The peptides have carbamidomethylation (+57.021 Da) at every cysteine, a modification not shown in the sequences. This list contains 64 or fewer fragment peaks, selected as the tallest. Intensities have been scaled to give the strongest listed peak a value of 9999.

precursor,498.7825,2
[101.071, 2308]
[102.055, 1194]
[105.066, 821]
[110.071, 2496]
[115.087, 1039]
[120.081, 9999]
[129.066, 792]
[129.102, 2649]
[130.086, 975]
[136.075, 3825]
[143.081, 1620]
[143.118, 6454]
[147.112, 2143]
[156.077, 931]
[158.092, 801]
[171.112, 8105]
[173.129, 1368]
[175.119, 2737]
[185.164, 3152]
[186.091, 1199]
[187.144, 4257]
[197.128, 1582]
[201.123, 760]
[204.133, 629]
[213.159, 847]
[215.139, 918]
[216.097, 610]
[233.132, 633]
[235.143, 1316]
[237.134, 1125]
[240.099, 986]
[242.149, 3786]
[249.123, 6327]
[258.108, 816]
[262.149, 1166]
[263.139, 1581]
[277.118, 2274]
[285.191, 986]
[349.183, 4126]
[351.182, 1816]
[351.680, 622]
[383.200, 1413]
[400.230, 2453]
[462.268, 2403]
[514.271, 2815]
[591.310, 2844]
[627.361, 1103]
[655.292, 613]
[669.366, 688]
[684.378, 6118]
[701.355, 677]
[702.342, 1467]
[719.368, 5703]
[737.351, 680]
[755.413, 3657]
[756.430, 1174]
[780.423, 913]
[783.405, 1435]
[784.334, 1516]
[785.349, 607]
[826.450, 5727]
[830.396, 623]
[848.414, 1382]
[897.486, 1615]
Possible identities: {"VAAAGINPQR": "99%"}
Modifications: none
Calculated monoisotopic mass: 995.5512 Da
Mass error: -0.8 ppm
Cleavages seen: 8 of 9
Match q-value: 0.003
Peptide ends: one end was not made by the enzyme
Assigned peaks:
101.071 → imm. Q
143.118 → a2
158.092 → y1-NH3
171.112 → b2
175.119 → y1
242.149 → b3
383.200 → y3-NH3
400.230 → y3
514.271 → y4
627.361 → y5
684.378 → y6
755.413 → y7
826.450 → y8
897.486 → y9

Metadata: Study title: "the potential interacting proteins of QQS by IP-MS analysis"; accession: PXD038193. The sample originates from Arabidopsis thaliana. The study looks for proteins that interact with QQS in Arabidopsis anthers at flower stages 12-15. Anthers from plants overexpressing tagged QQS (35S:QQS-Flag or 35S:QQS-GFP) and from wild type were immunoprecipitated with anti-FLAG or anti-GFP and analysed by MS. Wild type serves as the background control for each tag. Sample conditions: material: anthers; time: flower stage 12-15; genotype: wild type; extract: anti-FLAG immunoprecipitation. Digestion protease: trypsin. Peptides were fragmented with HCD and the spectra were recorded on LTQ.